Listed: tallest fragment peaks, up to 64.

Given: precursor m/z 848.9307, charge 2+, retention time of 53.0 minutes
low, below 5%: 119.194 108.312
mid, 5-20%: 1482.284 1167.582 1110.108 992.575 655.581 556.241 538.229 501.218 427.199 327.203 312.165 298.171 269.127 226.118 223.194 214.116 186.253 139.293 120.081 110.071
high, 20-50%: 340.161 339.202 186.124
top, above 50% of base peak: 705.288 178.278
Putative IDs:
#1 NVLLDPQLVPGGGASEM, probability 0.60
Identified fragments:
- a2, 186.12
- b2, 214.12
- internal-PGGG, 269.13
- b3, 327.20
- internal-PQL, 339.20
- internal-PGGGA, 340.16
- y8, 705.29
- b9, 992.58

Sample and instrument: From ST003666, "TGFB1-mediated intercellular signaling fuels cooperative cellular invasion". The sample was taken from Homo sapiens. Experimental condition: material: conditioned medium; strain: follower subpopulation. Proteolysis was carried out with trypsin. The instrument in this experiment was Thermo Orbitrap Fusion Lumos Tribrid; ions were fragmented by HCD.